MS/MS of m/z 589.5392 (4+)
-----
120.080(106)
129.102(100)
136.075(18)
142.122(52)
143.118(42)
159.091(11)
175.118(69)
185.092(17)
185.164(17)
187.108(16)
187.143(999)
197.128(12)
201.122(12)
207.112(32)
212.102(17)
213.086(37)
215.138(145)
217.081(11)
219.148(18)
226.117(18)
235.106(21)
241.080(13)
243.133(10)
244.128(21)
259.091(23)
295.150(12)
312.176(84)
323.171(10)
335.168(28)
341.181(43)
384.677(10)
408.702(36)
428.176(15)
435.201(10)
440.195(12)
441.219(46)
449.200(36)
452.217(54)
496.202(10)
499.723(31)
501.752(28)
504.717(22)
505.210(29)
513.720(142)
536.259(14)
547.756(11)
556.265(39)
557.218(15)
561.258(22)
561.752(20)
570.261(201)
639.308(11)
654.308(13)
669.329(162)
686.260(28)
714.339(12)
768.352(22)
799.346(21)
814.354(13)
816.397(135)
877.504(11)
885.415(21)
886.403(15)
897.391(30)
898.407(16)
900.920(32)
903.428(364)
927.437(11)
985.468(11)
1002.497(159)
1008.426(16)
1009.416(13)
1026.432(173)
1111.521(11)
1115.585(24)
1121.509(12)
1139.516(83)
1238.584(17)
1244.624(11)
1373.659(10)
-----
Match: TIPDKPNSEEEIVSFVEEHR
Match probability: 0.99
Modified residues: none
Theoretical neutral mass: 2354.1390 Da
Error: -4.8 ppm
Intensity explained: 74%
Bonds covered: 13 of 19
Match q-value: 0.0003
Organism: Mus musculus
Observed mass: 2354.128 Da
Stretches of unproven order: T1-I2, P3-K5, P6-E9
Peak identities: y1+ +R (175.118); y2+ +H (312.176); y3+ +E (441.219); y4+ +E (570.261); y5+ +V (669.329); y5++ (335.168); y6+ +F (816.397); y6++ (408.702); y7+ +S (903.428); y7++ (452.217); y8+ +V (1002.497); y8++ (501.752); y9+ +I (1115.585); y10+ +E (1244.624); y11+ +E (1373.659); y15++ (900.920); y18+++ +PDK (714.339); b2+ +TI (215.138); b10+ (1111.521); b10++ (556.265); y2-NH3+ (295.150); y7-H2O+ (885.415); y7-NH3+ (886.403); y8-NH3+ (985.468); b2-H2O+ (197.128); b10-NH3++ (547.756); a2+ (187.143); internal PD-CO (185.092); internal VS (187.108); internal SF-CO (207.112); internal PN (212.102); internal PD (213.086); internal SE (217.081); internal SF (235.106); internal EE-H2O (241.080); internal EI (243.133); internal DK (244.128); internal EE (259.091); internal PDK (341.181); internal PNSE (428.176); internal PNSEE (557.218); internal PDKPNS (639.308); internal PNSEEE (686.260); imm. F (120.080)

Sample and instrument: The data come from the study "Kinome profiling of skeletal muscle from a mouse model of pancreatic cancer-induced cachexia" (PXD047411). The sample originates from Mus musculus. Sample conditions: strain: C57BL/6J; material: quadriceps muscle; extract: multiplexed kinase inhibitor bead enrichment. The digest was prepared with trypsin. Fragmentation by HCD; spectra measured on Q Exactive HF.